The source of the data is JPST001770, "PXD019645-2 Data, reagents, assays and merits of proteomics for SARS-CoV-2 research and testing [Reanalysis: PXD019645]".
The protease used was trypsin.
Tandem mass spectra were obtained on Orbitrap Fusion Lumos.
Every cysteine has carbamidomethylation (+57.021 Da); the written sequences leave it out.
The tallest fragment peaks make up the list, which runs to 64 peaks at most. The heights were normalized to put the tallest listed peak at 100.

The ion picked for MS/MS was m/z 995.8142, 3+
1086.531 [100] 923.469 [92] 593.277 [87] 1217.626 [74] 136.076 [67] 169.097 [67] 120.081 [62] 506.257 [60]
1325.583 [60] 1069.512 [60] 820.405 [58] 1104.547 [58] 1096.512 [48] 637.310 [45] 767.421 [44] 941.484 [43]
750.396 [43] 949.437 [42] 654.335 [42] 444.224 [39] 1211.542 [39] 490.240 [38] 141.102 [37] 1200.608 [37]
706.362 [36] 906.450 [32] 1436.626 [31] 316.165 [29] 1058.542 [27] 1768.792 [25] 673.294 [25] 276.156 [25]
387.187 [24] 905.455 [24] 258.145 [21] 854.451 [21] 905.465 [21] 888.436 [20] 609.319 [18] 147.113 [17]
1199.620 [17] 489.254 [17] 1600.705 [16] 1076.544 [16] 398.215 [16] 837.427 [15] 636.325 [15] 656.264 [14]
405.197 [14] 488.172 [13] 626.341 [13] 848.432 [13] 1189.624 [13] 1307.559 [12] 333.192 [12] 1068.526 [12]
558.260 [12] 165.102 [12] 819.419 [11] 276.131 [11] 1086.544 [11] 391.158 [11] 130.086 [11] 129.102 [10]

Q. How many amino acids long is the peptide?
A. The peptide has 25 residues.

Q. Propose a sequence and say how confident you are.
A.
- QQLHFISSYLPAFQNDFENLSTEEK - high

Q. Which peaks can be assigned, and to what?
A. 1086.531: b9-H2O, 923.469: b8-H2O, 593.277: y5, 1217.626: b10, 136.076: immonium Y, 169.097: int(PA), 120.081: immonium F, 1325.583: y11, 820.405: y7, 1104.547: b9, 1096.512: y9, 637.310: b5-NH3, 767.421: b6, 941.484: b8, 750.396: b6-NH3, 654.335: b5, 444.224: int(PAFQ), 1211.542: y10, 490.240: b4-NH3, 141.102: int(PA-CO), 1200.608: b10-NH3, 706.362: y6, 1436.626: y12-NH3, 316.165: int(PAF), 1768.792: y15, 673.294: int(PAFQND), 276.156: y2, 387.187: y3-H2O, 258.145: y2-H2O, 854.451: b7, 609.319: b10^2, 147.113: y1, 1199.620: b10-H2O, 489.254: b4-H2O, 1600.705: y13, 398.215: int(LHF), 837.427: b7-NH3, 636.325: b5-H2O, 405.197: y3, 626.341: a5, 391.158: int(FEN), 130.086: y1-NH3, 129.102: y1-H2O

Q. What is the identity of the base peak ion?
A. Peak at m/z 1086.531, assigned b9-H2O: the first 9 residues (QQLHFISSY), charge 1+ after loss of water.

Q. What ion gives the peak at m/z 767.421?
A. The identity of the m/z 767.421 peak is b6: the first 6 residues (QQLHFI), charge 1+.